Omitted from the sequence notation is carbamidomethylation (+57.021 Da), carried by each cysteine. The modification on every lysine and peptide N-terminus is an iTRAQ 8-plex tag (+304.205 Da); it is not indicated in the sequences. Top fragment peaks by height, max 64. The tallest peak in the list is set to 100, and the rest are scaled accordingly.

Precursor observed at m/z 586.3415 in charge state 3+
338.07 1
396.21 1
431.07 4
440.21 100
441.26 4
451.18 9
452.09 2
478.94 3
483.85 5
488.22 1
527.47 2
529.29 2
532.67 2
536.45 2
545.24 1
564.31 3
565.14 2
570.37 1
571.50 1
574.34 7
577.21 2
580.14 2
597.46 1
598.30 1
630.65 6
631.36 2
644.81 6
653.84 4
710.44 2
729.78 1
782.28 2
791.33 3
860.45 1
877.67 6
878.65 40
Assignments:
y1: 451.18
y5^2+: 440.21
y6^2+: 483.85
b3: 564.31
b5: 791.33
b6: 878.65
b10^2+: 653.84
b10-18^2+: 644.81
y1 isotope: 452.09
Putative peptide: ATSNLSPPSFK, very high, 99%
Mods: only the fixed ones | Elemental formula: C65[13C]14H129N19[15N]2O23 | Calculated mass: 1755.9981 Da | Precursor mass error: +2.6 ppm | Bonds covered: 4 of 10 | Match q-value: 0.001 | Source protein: Protein SSD1 (SSD1, P24276) | Residues: 226-236 | Protein's organism: Saccharomyces cerevisiae | Neutral mass: 1756.003 Da | Order not shown by the fragments: A1-S3, N4-L5, P7-F10

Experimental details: This sample is of Saccharomyces cerevisiae origin. The study presents a quality control platform for isobaric-tag (TMTpro) quantification built on a Triple Knock-Out yeast digest standard, in which knockout channels reveal ratio compression from ion interference. Labelled standard digests are acquired with different acquisition methods to compare interference and instrument performance. The digest was prepared with trypsin. Fragment ions were generated by CID. Fragment m/z values are accurate only to about 0.5.